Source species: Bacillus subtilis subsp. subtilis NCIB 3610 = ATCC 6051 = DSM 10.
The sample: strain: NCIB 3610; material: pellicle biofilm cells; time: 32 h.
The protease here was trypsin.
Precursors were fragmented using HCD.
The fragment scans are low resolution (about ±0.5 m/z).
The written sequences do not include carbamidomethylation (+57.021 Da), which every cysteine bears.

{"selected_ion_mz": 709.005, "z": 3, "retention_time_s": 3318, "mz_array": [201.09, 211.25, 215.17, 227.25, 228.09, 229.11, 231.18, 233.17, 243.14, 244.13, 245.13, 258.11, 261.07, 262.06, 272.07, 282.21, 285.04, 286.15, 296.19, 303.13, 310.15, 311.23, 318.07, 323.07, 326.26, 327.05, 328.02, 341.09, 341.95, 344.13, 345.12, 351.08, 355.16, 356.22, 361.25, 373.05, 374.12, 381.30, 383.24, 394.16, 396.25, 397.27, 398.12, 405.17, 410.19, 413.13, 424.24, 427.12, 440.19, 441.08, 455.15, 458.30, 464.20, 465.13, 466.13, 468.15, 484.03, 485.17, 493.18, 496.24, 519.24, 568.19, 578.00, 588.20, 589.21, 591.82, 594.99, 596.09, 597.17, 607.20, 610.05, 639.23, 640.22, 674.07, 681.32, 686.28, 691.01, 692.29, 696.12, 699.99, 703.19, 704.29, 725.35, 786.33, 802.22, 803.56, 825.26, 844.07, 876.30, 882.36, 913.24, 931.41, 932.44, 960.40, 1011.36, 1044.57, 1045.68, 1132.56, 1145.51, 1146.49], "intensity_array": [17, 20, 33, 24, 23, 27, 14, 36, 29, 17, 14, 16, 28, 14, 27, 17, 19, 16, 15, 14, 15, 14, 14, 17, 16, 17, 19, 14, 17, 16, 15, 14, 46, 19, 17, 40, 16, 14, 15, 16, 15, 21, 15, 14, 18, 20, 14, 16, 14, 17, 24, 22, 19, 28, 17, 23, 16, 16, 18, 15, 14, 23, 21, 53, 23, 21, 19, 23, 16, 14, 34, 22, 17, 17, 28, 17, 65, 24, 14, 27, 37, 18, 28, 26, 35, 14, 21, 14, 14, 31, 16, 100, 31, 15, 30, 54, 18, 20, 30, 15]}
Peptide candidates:
1) GASSAFLGYFIEGGEAYNSGK, probability 85%
Modifications: none; Chemical formula: C96H137N23O32; Calculated mass: 2123.9800 Da; Matched intensity: 9%; Cleavages seen: 8 of 20; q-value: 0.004; Source protein: Dipeptide-binding protein DppE (dppE, P26906); Location: 138-158; Taxon: Bacillus subtilis; Measured neutral mass: 2123.993 Da; Order not fixed by the main ion series: G1-S4, F6-I11, G14-E15, N18-K21
What each peak is:
703.19  precursor-H2O+++
882.36  y9+
1011.36  y10+
568.19  y5+
639.23  y6+
825.26  y8+
303.13  b4+
876.30  y16++
405.17  y4+